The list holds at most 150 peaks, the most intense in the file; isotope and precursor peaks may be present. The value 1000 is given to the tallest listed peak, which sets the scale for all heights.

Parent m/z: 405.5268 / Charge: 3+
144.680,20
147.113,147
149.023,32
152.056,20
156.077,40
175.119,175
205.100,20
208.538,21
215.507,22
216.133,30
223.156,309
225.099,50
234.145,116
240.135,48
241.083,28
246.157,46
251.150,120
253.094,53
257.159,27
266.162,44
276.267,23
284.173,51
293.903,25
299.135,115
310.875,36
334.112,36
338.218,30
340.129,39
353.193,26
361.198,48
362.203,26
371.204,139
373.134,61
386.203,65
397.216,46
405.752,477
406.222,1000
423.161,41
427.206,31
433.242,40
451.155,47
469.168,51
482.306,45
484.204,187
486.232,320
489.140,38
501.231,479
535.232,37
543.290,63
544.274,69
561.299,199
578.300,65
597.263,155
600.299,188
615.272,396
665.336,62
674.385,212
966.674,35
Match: KQEDVEDSHK
Conf.: secure
Modifications: none | Formula: C49H79N15O21 | Calculated monoisotopic mass: 1213.5575 Da | Stretches of unproven order: K1-Q2
Labelled peaks:
147.113: y1
225.099: SH internal
240.135: b2-NH3
257.159: b2
266.162: y2-H2O
284.173: y2
299.135: y5-H2O^2
353.193: y3-H2O
371.204: y3
373.134: QED internal
386.203: b3
469.168: EDSH internal
484.204: b4-NH3
486.232: y4
501.231: b4
597.263: y5-H2O
600.299: b5
615.272: y5

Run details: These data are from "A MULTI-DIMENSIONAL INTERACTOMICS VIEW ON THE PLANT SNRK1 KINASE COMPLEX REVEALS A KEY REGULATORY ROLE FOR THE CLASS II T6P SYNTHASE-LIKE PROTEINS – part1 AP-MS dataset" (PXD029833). Sample: Arabidopsis thaliana. Digested with trypsin.